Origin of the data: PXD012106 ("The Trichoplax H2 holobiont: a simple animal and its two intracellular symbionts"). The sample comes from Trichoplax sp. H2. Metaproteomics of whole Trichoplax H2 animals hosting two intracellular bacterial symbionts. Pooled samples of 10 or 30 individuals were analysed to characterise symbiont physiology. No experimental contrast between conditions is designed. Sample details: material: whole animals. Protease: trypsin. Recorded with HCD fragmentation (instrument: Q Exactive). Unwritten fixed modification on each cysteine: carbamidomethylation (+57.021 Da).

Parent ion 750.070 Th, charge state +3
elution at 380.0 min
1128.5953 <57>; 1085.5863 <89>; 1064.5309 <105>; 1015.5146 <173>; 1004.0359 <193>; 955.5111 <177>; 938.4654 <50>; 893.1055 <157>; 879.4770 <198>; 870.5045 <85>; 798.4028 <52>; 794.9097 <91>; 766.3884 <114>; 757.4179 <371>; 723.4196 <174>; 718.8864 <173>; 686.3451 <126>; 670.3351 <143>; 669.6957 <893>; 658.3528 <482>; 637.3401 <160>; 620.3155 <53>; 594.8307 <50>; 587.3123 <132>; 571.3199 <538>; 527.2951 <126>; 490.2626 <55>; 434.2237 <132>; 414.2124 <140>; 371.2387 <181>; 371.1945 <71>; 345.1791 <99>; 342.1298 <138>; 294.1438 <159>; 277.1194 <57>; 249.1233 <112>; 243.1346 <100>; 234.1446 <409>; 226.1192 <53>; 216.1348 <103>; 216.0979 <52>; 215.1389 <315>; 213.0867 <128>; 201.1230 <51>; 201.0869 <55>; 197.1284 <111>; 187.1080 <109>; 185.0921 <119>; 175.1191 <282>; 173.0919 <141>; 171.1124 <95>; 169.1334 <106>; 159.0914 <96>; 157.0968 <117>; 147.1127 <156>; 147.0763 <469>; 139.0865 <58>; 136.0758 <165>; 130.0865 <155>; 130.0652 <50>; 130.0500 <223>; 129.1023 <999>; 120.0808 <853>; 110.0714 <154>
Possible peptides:
  YIHLPVPDEVTNLVASEPVR	very high, 99%
Monoisotopic mass: 2247.1899 Da | Order taken from the database: Y1-H3, P5-V6, P7-E9, T11-N12, S16-E17, P18-V19
Ion assignments:
imm H 110.07
imm Y 136.08
y1 175.12
internal PDE 342.13
y3 371.24
b3 414.21
b4 527.30
y5 587.31
y6 658.35
b6 723.42
y7 757.42
y8 870.50
b9 1064.53
y10 1085.59
Likely also present: ELPPTVEELLISNKDPLADR (3+, m/z 750.41): b2 243.13, y5 571.32, y6 686.35, y9 1015.51, y10 1128.60